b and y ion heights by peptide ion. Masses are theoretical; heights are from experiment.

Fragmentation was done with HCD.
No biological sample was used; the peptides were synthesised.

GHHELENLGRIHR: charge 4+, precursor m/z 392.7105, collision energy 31
166.577 50 b3 2+
175.119 989 y1
195.088 250 b2
231.098 130 b4 2+
235.110 40 b6 3+
287.640 130 b5 2+
312.178 180 y2
319.696 390 y5 2+
332.147 370 b3
352.162 70 b6 2+
376.238 480 y6 2+
409.183 40 b7 2+
425.262 230 y3
433.259 999 y7 2+
461.189 659 b4
497.781 829 y8 2+
554.323 160 y9 2+
574.273 150 b5
618.844 60 y10 2+
703.316 50 b6

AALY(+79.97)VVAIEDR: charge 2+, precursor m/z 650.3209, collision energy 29
143.081 50 b2
175.119 320 y1
256.166 260 b3
290.146 210 y2
419.188 320 y3
499.195 430 b4
532.273 390 y4
579.284 579 y9 2+
598.264 240 b5
603.310 999 y5
697.332 100 b6
702.378 879 y6
801.446 639 y7
1044.476 659 y8
1157.560 100 y9

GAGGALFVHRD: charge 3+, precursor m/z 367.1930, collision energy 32
129.066 250 b2
186.087 310 b3
214.106 30 y3 2+
263.640 30 y4 2+
290.146 160 y2
314.146 10 b5
337.174 100 y5 2+
393.716 70 y6 2+
427.205 500 y3
429.235 10 y7 2+
457.746 10 y8 2+
486.257 30 y9 2+
526.273 699 y4
673.342 999 y5
786.426 160 y6
857.463 20 y7